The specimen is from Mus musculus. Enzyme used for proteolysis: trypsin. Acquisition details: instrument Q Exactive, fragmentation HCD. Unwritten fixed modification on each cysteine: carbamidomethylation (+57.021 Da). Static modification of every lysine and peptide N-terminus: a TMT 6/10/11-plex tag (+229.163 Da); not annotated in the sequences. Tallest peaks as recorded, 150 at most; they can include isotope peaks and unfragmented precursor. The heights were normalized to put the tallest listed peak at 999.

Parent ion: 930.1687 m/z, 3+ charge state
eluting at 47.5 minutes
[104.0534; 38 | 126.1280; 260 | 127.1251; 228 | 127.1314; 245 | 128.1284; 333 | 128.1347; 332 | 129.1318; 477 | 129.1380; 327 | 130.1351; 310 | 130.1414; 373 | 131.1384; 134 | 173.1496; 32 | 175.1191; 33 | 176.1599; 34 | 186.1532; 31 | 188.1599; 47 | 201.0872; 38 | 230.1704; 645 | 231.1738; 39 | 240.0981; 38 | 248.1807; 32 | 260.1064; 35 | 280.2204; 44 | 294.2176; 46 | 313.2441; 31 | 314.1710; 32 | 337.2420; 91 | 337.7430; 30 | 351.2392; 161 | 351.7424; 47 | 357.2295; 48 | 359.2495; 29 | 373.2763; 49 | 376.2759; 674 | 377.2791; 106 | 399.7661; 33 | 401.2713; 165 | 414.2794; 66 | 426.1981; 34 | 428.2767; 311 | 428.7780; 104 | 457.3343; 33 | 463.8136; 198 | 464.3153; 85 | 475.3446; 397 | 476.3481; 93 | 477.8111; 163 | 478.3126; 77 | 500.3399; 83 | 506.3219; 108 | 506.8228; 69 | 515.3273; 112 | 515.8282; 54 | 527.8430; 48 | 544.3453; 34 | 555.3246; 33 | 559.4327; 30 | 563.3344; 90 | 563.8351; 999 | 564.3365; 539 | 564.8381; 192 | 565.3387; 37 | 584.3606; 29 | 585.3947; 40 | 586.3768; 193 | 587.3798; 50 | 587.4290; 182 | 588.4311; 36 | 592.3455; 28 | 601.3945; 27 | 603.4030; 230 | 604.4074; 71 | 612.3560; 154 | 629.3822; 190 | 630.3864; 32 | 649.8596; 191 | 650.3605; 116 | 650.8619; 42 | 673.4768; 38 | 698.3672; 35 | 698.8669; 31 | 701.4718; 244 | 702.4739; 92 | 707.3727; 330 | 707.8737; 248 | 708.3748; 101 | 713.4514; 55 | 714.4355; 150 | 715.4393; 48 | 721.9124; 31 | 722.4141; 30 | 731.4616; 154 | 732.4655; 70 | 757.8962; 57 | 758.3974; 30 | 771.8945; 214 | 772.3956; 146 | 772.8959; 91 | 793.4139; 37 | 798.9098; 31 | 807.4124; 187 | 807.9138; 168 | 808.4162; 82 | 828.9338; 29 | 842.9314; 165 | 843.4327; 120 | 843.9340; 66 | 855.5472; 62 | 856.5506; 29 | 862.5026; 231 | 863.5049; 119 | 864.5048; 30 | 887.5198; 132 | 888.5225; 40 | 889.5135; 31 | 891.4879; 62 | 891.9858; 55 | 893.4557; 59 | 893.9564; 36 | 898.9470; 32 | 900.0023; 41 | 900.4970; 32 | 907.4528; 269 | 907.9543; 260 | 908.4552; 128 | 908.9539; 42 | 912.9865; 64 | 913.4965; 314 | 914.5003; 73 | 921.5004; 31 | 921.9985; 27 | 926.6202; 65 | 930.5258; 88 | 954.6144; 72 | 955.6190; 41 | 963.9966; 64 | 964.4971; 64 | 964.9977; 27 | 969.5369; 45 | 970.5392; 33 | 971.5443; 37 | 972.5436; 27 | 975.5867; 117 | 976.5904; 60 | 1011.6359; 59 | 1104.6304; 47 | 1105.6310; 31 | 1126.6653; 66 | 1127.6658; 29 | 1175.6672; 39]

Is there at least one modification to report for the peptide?
Yes. Mods: deamidation on N7.

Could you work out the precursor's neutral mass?
Mass (neutral) 2787.484 Da, computed as (m/z − 1.00728) × 3.

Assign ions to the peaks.
104.0534: immonium M, 126.1280: reporter ion, 127.1251: reporter ion, 127.1314: reporter ion, 128.1284: reporter ion, 128.1347: reporter ion, 129.1318: reporter ion, 129.1380: reporter ion, 130.1351: reporter ion, 130.1414: reporter ion, 131.1384: reporter ion, 201.0872: int(EA), 230.1704: cleaved tag, 231.1738: cleaved tag iso1, 260.1064: int(MQ), 294.2176: b1^2+, 314.1710: int(AEL), 351.2392: b2^2+, 351.7424: b2^2+ iso1, 359.2495: y1-NH3, 376.2759: y1, 377.2791: y1 iso1, 399.7661: b3^2+, 426.1981: int(PGVGN[+0.9840]), 428.2767: b4^2+, 428.7780: b4^2+ iso1, 457.3343: y2-H2O, 475.3446: y2, 476.3481: y2 iso1, 477.8111: b5^2+, 478.3126: b5^2+ iso1, 506.3219: b6^2+, 506.8228: b6^2+ iso1, 555.3246: b7-NH3^2+, 559.4327: a1, 563.8351: b7^2+, 564.3365: b7^2+ iso1, 564.8381: b7^2+ iso2, 565.3387: b7^2+ iso3, 585.3947: y3-H2O, 586.3768: y3-NH3, 587.3798: y3-NH3 iso1, 587.4290: b1, 588.4311: b1 iso1, 592.3455: b8^2+, 603.4030: y3, 604.4074: y3 iso1, 649.8596: b9^2+, 650.3605: b9^2+ iso1, 650.8619: b9^2+ iso2, 673.4768: a2, 698.3672: b10-H2O^2+, 698.8669: b10-H2O^2+ iso1, 701.4718: b2, 702.4739: b2 iso1, 707.3727: b10^2+, 707.8737: b10^2+ iso1, 708.3748: b10^2+ iso2, 713.4514: y4-H2O, 714.4355: y4-NH3, 715.4393: y4-NH3 iso1, 731.4616: y4, 732.4655: y4 iso1, 771.8945: b11^2+, 772.3956: b11^2+ iso1, 772.8959: b11^2+ iso2, 807.4124: b12^2+, 807.9138: b12^2+ iso1, 808.4162: b12^2+ iso2, 842.9314: b13^2+, 843.4327: b13^2+ iso1, 843.9340: b13^2+ iso2, 855.5472: b4, 856.5506: b4 iso1, 862.5026: y5, 863.5049: y5 iso1, 864.5048: y5 iso2, 898.9470: b14-NH3^2+, 907.4528: b14^2+, 907.9543: b14^2+ iso1, 908.4552: b14^2+ iso2, 908.9539: b14^2+ iso3, 926.6202: a5, 954.6144: b5, 955.6190: b5 iso1, 963.9966: b15^2+, 964.4971: b15^2+ iso1, 964.9977: b15^2+ iso2, 975.5867: y6, 976.5904: y6 iso1, 1011.6359: b6, 1104.6304: y7, 1105.6310: y7 iso1, 1126.6653: b7, 1127.6658: b7 iso1, 1175.6672: y8

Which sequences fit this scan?
KNPGVGN[+0.9840]GDDEAAELMQQVK, 0.99

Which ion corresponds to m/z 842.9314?
m/z: 842.9314 | Ion: b13^2+ | Description: the first 13 residues (KNPGVGNGDDEAA), charge 2+